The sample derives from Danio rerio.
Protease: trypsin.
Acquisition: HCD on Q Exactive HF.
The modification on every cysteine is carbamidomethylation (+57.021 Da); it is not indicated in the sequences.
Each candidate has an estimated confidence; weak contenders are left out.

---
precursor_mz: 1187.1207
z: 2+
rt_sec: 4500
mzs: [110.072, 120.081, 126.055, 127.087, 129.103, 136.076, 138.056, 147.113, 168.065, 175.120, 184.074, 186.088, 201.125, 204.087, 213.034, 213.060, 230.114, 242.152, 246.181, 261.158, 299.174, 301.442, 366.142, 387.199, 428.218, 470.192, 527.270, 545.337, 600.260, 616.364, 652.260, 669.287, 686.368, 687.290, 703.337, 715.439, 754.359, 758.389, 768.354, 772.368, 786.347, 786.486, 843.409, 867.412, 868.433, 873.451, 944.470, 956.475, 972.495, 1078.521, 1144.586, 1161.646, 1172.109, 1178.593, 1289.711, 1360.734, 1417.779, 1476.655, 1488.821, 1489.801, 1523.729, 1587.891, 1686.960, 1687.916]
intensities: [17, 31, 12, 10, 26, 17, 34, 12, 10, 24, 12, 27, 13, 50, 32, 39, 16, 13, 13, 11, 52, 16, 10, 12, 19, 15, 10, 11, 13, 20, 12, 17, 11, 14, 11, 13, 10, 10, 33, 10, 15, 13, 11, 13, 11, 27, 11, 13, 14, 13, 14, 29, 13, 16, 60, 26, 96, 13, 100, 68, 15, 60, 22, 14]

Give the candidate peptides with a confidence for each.
* NAIEDGSVVAGAGAFEVAVADALVK, probability 99%

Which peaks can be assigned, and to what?
Imm-F (120.081); y1-H2O (129.103); y1 (147.113); b2 (186.088); int. AVA (242.152); y2 (246.181); b3 (299.174); b4 (428.218); y5 (545.337); b6 (600.260); y6 (616.364); b7-H2O (669.287); b7 (687.290); y7 (715.439); b8-H2O (768.354); b8 (786.347); y8 (786.486); b9-H2O (867.412); b10 (956.475); y11 (1161.646); parent-NH3(2+) (1178.593); y13 (1289.711); y14 (1360.734); y15 (1417.779); y16 (1488.821); y17 (1587.891); y18 (1686.960)